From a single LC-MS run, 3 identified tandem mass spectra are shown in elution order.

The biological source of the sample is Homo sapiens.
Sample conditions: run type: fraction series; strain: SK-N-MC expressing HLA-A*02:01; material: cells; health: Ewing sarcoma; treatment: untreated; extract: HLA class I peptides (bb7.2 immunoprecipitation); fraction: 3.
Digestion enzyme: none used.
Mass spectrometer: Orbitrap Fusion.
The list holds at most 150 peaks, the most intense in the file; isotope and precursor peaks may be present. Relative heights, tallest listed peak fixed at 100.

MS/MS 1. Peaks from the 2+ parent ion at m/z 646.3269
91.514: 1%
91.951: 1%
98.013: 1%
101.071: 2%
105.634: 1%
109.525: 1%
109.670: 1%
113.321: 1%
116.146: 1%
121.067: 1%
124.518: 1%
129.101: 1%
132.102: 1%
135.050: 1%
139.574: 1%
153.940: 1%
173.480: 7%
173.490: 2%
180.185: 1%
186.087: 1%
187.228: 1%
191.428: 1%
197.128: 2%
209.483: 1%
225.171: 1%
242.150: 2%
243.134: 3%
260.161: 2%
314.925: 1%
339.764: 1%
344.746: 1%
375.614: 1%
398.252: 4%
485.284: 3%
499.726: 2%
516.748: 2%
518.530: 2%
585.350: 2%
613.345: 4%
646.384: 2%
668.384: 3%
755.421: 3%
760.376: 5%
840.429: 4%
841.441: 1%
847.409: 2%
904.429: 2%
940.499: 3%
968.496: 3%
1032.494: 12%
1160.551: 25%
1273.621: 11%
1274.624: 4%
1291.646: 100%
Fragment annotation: 132.10 = y1 +L, 260.16 = y2 +Q, 398.25 = b3 +RLQ, 485.28 = b4 +S, 613.35 = b5 +Q, 760.38 = b6 +M[Oxidation], 847.41 = b7 +S, 904.43 = b8 +G, 1032.49 = b9 +Q, 516.75 = b9++, 1160.55 = b10 +Q, 242.15 = y2-H2O, 243.13 = y2-NH3, 840.43 = b8-CH4SO, 968.50 = b9-CH4SO, 585.35 = a5, 1291.65 = p, 101.07 = imm Q
Likeliest peptide: RLQSQM[Oxidation]SGQQL (confident, 99%)
Modified residues: oxidation on M6
Neutral mass: 1290.639 Da

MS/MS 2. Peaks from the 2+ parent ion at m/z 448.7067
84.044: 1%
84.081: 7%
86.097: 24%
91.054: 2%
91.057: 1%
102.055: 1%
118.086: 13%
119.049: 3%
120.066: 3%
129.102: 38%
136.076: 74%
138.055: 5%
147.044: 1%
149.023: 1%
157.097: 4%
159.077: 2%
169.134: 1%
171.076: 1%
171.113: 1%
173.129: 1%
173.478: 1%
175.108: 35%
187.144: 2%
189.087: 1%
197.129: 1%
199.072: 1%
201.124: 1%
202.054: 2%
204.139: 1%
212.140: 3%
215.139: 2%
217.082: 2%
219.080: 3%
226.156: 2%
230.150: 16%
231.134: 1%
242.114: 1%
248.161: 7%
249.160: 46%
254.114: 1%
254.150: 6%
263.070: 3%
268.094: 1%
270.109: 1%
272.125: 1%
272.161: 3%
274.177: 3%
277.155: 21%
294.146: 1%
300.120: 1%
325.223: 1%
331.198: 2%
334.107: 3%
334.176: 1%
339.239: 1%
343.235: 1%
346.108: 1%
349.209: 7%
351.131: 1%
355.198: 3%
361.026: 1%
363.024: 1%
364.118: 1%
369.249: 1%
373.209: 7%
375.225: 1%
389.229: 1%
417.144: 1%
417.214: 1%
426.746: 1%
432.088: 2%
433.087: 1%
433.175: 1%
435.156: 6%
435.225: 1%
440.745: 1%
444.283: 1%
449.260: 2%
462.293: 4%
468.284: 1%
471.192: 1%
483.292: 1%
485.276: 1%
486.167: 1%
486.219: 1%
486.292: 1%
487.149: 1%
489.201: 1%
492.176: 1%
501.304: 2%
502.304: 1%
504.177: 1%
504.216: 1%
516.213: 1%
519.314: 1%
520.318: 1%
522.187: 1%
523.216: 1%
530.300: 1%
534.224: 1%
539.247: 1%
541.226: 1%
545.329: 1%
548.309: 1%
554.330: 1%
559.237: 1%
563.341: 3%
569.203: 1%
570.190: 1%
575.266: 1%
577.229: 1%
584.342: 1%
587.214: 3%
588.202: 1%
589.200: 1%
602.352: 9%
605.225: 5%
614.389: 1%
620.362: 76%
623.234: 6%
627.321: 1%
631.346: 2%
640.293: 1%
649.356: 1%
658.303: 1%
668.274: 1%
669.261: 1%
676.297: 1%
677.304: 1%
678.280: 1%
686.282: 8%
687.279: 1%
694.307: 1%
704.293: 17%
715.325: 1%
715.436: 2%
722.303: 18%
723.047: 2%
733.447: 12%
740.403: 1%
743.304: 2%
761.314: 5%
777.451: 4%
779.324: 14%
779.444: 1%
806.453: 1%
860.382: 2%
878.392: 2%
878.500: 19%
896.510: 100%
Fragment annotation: 118.09 = y1 +V, 175.11 = y2 +G, 274.18 = y3 +V, 375.23 = y4 +T, 219.08 = b2 +AM[Oxidation], 334.11 = b3 +D, 435.16 = b4 +T, 522.19 = b5 +S, 623.23 = b6 +T, 722.30 = b7 +V, 779.32 = b8 +G, 157.10 = y2-H2O, 270.11 = b3-CH4SO, 417.14 = b4-H2O, 504.18 = b5-H2O, 559.24 = b6-CH4SO, 605.23 = b6-H2O, 658.30 = b7-CH4SO, 704.29 = b7-H2O, 715.33 = b8-CH4SO, 761.31 = b8-H2O, 694.31 = a7
Likeliest peptide: AM[Oxidation]DTSTVGV (confident, 99%)
Modified residues: oxidation on M2
Neutral mass: 895.399 Da
Probably mixed in: YLGTITKT [z=2] - 120.07 = y1, 248.16 = y2, 277.16 = b2, 334.18 = b3, 349.21 = y3, 435.23 = b4, 462.29 = y4, 548.31 = b5, 563.34 = y5, 620.36 = y6, 649.36 = b6, 733.45 = y7, 777.45 = b7

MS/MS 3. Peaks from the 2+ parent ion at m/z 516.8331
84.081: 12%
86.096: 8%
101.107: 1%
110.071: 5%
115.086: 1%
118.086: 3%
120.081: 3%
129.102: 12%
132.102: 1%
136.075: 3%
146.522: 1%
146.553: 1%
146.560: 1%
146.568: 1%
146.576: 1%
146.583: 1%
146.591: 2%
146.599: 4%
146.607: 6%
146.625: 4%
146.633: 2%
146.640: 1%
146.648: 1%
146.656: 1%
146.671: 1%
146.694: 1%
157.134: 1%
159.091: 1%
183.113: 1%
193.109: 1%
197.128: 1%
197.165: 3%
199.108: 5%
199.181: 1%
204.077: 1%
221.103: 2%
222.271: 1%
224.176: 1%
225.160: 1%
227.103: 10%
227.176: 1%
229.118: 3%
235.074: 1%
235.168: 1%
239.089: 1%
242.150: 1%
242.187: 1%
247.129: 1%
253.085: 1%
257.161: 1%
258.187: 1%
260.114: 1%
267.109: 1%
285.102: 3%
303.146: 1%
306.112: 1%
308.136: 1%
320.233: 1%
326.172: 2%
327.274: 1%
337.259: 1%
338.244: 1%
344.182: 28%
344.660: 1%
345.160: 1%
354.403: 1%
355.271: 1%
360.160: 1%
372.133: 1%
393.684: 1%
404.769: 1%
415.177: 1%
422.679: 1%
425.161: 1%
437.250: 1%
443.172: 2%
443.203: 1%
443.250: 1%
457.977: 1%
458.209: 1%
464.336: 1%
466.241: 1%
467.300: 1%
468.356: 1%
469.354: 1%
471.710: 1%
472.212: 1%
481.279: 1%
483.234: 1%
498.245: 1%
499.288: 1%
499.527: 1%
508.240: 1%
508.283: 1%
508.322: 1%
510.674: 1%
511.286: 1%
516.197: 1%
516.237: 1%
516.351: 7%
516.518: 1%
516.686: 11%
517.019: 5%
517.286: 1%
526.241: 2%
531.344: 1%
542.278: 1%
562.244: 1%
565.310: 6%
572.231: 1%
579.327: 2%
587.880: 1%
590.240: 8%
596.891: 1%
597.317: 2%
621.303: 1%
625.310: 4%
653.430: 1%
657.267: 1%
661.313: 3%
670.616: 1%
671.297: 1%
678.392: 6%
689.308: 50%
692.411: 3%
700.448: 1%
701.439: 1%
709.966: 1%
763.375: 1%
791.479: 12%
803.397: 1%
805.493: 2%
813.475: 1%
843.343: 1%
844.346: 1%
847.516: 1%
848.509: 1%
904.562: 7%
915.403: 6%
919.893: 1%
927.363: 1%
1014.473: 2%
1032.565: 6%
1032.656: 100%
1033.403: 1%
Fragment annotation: 118.09 = y1 +V, 437.25 = y3 +YR, 508.28 = y4 +A, 565.31 = y5 +G, 678.39 = y6 +I, 791.48 = y7 +L, 904.56 = y8 +L, 242.19 = b2 +KL, 355.27 = b3 +L, 468.36 = b4 +I, 257.16 = y2-NH3, 224.18 = b2-H2O, 225.16 = b2-NH3, 337.26 = b3-H2O, 338.24 = b3-NH3, 101.11 = a1, 327.27 = a3, 508.32 = p-NH3++, 1032.66 = p, 84.08 = imm K-NH3, 86.10 = imm L/I, 136.08 = imm Y
Likeliest peptide: KLLIGAYRV (probable, 90%)
Modified residues: none
Neutral mass: 1031.652 Da